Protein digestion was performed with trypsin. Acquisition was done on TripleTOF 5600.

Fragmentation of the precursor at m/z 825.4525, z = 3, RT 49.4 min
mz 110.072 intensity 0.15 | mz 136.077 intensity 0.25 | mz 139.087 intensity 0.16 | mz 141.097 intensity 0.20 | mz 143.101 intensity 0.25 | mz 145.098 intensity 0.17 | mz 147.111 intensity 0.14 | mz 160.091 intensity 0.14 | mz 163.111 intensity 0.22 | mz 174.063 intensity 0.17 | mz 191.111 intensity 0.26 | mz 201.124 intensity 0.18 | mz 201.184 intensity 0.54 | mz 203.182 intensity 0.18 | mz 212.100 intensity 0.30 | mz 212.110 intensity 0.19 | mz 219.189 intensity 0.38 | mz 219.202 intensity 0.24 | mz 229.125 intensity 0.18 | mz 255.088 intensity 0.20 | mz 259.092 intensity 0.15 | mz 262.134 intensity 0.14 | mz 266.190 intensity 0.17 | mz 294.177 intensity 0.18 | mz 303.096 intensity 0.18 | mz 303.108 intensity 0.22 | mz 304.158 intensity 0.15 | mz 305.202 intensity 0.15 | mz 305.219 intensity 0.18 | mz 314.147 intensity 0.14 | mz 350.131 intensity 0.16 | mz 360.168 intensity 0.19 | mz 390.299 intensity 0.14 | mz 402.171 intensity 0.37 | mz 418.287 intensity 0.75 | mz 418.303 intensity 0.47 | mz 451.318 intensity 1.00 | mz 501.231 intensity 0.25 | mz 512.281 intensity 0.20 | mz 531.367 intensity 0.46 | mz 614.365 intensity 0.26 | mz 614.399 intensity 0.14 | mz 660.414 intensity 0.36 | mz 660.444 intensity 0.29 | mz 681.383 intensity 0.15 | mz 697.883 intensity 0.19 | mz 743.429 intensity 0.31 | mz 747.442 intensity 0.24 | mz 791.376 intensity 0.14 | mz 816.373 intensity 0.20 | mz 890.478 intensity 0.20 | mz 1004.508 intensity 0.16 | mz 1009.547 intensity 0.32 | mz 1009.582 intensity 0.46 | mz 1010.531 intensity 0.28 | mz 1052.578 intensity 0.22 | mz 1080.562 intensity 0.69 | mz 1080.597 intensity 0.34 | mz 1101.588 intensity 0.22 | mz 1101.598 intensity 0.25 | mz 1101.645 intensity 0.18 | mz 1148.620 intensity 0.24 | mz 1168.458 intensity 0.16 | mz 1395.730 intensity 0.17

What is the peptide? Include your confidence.
[+304.2054]-ILESFDAPPVPNFEYK[+304.2054] - 99%

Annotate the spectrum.
imm Y = 136.08 | int(SFD) = 350.13 | a1 = 390.30 | b1 = 418.30 | y1 = 451.32 | b3 = 660.41 | y9++ = 697.88 | y3 = 743.43 | b4 = 747.44 | y4 = 890.48 | b6 = 1009.55 | b7 = 1080.60 | y6 = 1101.59

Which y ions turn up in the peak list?
y1, y3, y4, y6 and y9.